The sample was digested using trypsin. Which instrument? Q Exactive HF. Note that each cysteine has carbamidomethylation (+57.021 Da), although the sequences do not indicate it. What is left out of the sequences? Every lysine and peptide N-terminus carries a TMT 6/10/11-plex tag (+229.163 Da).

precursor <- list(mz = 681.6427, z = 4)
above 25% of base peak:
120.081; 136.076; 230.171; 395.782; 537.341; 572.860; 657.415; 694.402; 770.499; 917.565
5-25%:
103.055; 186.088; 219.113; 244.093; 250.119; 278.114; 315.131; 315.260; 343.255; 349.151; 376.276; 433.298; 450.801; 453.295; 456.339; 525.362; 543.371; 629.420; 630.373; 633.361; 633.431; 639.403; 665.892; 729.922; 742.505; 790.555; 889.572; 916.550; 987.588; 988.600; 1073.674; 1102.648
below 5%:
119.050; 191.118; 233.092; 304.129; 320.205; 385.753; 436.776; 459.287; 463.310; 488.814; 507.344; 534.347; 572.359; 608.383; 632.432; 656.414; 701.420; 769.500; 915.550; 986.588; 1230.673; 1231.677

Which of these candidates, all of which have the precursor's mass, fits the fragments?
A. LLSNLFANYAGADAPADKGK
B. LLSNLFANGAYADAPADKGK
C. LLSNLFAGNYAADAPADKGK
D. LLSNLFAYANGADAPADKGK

It is A, LLSNLFANYAGADAPADKGK. The number of matched b and y ions is 21 for A, 19 for B, 19 for C and 19 for D.

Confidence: high
Annotation:
120.081,imm(F)
657.415,b4
770.499,b5
572.860,y7 2+
136.076,imm(Y)
230.171,intact tag
537.341,y6 2+
395.782,y3 2+
917.565,b6
694.402,y10 2+
988.600,b7
343.255,b1
742.505,a5
729.922,y11 2+
456.339,b2
1102.648,b8
543.371,b3
1073.674,y6
376.276,y1
433.298,y2
639.403,b4-H2O
629.420,a4
630.373,y8 2+
244.093,internal-GAD
250.119,internal-NY-CO
186.088,internal-AN
453.295,y4 2+
665.892,y9 2+
315.260,a1
278.114,internal-NY
315.131,internal-AGAD
525.362,b3-H2O
889.572,a6
790.555,y3
349.151,internal-ANY
219.113,internal-FA
488.814,y5 2+
191.118,internal-FA-CO